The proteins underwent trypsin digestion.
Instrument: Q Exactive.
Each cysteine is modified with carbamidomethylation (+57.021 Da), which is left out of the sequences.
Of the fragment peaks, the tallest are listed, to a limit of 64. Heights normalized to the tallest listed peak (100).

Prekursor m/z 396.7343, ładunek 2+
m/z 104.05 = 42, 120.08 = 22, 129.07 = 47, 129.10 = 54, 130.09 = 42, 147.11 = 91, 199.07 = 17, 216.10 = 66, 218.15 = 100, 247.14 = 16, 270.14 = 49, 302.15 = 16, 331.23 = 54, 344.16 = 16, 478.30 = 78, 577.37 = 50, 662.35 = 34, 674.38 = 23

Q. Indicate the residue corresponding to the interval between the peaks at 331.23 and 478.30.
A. The step is 147.07; phenylalanine (F) has residue mass 147.07 and matches it.

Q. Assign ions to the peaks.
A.
y1 147.11
y2 218.15
y3 331.23
y4 478.30
y5 577.37
b2 216.10
y1-H2O 129.10
y1-NH3 130.09
y6-NH3 674.38
b2-NH3 199.07
int VF 247.14
F immonium 120.08

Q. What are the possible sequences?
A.
1) TNVFLAK 0.99

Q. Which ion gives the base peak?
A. The peak at m/z 218.15 is y2: the last 2 residues (AK), charge 1+.

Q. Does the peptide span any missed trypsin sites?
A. Zero.

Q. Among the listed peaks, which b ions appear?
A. b2.

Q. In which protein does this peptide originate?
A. Nucleoside-triphosphatase 1 (NTP3, Q27893), residues 78 to 84 (shared; other genes: 2).